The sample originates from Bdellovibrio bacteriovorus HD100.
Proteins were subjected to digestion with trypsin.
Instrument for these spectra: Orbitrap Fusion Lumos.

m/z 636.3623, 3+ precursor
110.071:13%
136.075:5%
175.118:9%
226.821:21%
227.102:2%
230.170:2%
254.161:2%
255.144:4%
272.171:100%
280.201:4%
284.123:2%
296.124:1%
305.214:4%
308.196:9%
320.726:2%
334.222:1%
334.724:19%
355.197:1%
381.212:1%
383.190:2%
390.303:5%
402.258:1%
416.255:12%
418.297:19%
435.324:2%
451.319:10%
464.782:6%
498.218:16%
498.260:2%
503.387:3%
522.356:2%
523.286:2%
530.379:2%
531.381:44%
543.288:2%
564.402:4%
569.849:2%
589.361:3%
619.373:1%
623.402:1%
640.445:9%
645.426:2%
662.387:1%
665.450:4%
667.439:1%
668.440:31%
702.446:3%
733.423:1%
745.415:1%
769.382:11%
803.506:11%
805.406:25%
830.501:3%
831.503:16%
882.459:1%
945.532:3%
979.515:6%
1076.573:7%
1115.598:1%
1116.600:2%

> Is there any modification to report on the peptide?
Yes (a TMTpro tag on the N-terminus).

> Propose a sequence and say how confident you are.
(+304.21)-LLHYPPIPEGVDPR
Probability correct: 99%
Next best: none found

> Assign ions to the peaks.
272.17 is y2 | 531.38 is b2 | 668.44 is b3 | 418.30 is b1 | 334.72 is b3^2+ | 498.22 is internal PEGVD | 831.50 is b4 | 110.07 is H immonium | 416.26 is b4^2+ | 803.51 is a4 | 769.38 is y7 | 175.12 is y1 | 308.20 is internal PPI | 640.45 is a3 | 1076.57 is y10 | 979.52 is y9 | 464.78 is b5^2+ | 136.08 is Y immonium | 390.30 is a1 | 255.14 is y2-NH3 | 305.21 is tag ion | 503.39 is a2 | 227.10 is internal PE | 254.16 is y2-H2O | 569.85 is b7^2+ | 383.19 is internal PEGV | 284.12 is internal PEG | 543.29 is y5 | 882.46 is y8
Probably mixed in: (+304.21)-INGLQDPTVTLK(+304.21)/3 at m/z 636.39, with 451.32 is y1 | 564.40 is y2 | 589.36 is b3 | 665.45 is y3 | 702.45 is b4 | 830.50 is b5 | 945.53 is b6